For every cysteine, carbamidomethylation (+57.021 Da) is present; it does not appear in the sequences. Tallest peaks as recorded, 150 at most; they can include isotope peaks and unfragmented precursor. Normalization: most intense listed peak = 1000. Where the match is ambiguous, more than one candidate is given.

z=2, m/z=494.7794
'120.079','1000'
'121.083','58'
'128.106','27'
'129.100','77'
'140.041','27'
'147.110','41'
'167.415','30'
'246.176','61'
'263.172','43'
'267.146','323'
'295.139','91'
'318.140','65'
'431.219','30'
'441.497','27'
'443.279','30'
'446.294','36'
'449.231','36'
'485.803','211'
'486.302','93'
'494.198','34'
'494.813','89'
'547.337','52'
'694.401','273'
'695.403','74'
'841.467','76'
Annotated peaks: y1+ +K 147.110, y2+ +V 246.176, y4+ +SL 446.294, y5+ +T 547.337, y6+ +F 694.401, y7+ +F 841.467, b2+ +FF 295.139, y1-H2O+ 129.100, a2+ 267.146, internal-FTSL 449.231, Imm-F 120.079, Imm-F iso1 121.083, y6+ iso1 695.403
Potential peptides:
- FFFTSLVK [confident]
Molecular formula: C51H73N9O11
Matched intensity: 76%
Bonds covered: 6 of 7
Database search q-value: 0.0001

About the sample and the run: Organism: Arabidopsis thaliana. Proteins were proteolysed with trypsin. Instrument and fragmentation method: Orbitrap Exploris 480, HCD.